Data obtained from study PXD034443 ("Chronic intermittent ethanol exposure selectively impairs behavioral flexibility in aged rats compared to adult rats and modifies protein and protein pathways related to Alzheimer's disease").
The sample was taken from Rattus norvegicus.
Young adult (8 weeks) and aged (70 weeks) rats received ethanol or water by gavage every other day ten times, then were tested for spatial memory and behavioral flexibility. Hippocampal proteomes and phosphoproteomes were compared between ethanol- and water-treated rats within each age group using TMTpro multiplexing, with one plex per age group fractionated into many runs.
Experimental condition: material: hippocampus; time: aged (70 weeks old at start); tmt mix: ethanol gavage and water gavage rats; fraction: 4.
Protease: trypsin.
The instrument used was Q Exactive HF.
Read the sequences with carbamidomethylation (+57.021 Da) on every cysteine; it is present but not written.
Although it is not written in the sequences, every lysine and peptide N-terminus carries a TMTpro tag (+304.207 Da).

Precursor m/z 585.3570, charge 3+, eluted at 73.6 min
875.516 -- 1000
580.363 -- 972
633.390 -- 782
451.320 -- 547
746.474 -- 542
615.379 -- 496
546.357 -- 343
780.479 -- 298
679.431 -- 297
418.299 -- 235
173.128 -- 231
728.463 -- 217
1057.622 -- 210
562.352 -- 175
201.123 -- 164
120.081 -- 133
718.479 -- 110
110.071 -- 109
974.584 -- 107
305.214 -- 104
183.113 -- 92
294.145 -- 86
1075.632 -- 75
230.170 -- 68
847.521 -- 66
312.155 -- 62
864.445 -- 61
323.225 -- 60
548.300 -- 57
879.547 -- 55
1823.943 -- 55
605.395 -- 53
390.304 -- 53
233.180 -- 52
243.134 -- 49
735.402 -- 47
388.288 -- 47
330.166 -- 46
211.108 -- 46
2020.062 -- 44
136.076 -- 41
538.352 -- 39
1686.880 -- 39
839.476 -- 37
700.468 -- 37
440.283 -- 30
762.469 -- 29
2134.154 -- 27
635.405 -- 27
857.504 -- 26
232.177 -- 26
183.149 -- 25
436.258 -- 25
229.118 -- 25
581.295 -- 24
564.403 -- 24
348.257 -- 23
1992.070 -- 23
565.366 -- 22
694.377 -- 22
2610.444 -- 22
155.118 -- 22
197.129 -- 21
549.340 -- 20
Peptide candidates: {"IQSLEVTVEK": 0.99}
Molecular formula: C66[13C]14H138N14[15N]4O24; Theoretical neutral mass: 1753.0482 Da; Neutral mass: 1753.049 Da; Residues the ladder does not order: none
Fragment ions: 173.128: internal SL-28, 183.113: internal SL-18, 201.123: internal SL, 211.108: internal EV-18, 229.118: internal EV, 243.134: internal LE, 305.214: whole tag, 312.155: internal SLE-18, 330.166: internal SLE, 390.304: a1, 418.299: b1, 451.320: y1, 546.357: b2, 562.352: y2-18, 580.363: y2, 605.395: a3, 615.379: b3-18, 633.390: b3, 679.431: y3, 718.479: a4, 728.463: b4-18, 746.474: b4, 762.469: y4-18, 780.479: y4, 847.521: a5, 857.504: b5-18, 875.516: b5, 879.547: y5, 974.584: b6, 1057.622: b7-18, 1075.632: b7